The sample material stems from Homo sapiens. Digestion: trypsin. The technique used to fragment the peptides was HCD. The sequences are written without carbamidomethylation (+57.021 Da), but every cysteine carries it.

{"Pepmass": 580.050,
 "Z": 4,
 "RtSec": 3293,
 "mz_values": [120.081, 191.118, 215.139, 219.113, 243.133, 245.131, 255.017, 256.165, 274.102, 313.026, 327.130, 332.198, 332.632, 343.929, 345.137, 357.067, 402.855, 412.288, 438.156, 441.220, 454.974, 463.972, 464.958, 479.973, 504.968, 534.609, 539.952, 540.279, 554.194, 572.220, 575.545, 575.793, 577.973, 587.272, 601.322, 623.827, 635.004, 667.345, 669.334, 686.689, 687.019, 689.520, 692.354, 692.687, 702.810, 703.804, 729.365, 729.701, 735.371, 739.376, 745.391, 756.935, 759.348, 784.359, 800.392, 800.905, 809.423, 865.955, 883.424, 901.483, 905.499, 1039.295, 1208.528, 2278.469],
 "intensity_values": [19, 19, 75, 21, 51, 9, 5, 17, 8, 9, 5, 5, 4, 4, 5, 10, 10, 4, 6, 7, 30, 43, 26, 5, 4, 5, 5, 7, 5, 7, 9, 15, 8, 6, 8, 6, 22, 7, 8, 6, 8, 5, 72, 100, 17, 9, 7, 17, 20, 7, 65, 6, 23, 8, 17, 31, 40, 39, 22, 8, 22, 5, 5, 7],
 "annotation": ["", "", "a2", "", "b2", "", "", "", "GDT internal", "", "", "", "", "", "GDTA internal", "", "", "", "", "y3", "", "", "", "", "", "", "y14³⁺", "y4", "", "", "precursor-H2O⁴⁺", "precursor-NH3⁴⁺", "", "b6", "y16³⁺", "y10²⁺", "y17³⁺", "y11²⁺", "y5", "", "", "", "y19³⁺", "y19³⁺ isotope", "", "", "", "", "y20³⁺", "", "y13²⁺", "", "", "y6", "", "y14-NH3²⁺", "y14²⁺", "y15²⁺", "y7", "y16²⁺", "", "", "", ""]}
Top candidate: LEGDTALQGVSHIIVDEVHER
Certainty: 99%
Modified residues: none
Cleavages seen: 14 of 20
From protein: Putative ATP-dependent RNA helicase DHX57 (DHX57, Q6P158)
Protein's organism: Homo sapiens
Precursor neutral mass: 2316.171 Da